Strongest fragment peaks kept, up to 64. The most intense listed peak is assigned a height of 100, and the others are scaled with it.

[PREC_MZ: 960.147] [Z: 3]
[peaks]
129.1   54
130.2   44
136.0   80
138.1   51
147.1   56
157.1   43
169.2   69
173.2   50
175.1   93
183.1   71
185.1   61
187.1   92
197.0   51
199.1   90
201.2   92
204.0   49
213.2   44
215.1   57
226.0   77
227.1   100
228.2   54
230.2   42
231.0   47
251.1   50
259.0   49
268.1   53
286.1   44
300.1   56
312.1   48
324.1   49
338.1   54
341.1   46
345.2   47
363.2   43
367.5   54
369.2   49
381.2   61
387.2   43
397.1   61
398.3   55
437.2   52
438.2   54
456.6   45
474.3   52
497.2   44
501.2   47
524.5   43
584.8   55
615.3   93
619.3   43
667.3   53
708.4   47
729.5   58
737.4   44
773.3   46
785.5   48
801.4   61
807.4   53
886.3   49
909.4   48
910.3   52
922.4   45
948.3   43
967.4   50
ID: unassigned

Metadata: Origin (species): Mus musculus. The mass spectrometer was Orbitrap Fusion Lumos. Fragment tolerance: 0.5 m/z.